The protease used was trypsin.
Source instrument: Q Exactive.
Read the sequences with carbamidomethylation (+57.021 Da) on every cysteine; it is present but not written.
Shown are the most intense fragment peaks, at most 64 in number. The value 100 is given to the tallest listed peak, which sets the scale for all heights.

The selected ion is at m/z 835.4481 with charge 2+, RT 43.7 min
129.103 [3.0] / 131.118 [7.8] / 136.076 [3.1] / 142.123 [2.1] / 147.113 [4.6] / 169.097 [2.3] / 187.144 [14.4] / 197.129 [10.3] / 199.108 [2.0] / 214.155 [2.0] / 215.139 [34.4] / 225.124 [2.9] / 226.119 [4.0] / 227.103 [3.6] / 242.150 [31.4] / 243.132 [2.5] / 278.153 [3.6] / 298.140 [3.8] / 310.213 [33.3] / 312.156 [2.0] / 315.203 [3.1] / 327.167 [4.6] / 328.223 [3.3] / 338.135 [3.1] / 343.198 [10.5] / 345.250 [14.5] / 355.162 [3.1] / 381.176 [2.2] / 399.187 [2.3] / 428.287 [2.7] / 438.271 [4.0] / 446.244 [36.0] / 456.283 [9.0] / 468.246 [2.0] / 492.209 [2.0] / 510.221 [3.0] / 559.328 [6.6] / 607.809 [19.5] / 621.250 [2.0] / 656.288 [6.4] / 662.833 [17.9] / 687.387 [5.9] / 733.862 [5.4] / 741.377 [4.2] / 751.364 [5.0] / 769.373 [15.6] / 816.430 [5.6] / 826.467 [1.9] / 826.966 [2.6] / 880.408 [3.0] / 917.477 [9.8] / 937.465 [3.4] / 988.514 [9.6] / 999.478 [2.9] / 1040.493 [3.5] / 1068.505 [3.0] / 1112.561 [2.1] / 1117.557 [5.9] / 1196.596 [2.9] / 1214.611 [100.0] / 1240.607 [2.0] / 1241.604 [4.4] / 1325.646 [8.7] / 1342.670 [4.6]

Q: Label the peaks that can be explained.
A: y1 at 147.113, y2 at 278.153, y4 at 446.244, y5 at 559.328, y6 at 687.387, y7 at 816.430, y8 at 917.477, y9 at 988.514, y10 at 1117.557, y11 at 1214.611, y11^2+ at 607.809, y12 at 1342.670, b2 at 215.139, b3 at 328.223, b4 at 456.283, y1-H2O at 129.103, y11-H2O at 1196.596, y12-NH3 at 1325.646, y12-H2O^2+ at 662.833, b2-H2O at 197.129, b3-H2O at 310.213, b4-H2O at 438.271, a2 at 187.144, a4 at 428.287, internal PA at 169.097, internal PE-CO at 199.108, internal IQ-CO at 214.155, internal QP at 226.119, internal PE at 227.103, internal IQ at 242.150, internal PEA at 298.140, internal TIQ at 343.198, internal QPE at 355.162, internal PEAT at 399.187, internal IQPE at 468.246, internal PEATEQ at 656.288

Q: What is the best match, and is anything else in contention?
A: LTIQPEATEQLPAMK, probability 0.99

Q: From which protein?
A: Endolytic peptidoglycan transglycosylase RlpA (rlpA, A0A6L9JP21), residues 223 to 237.

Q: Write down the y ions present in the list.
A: y1, y2, y4, y5, y6, y7, y8, y9, y10, y11 and y12.

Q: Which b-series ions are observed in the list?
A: b2, b3 and b4.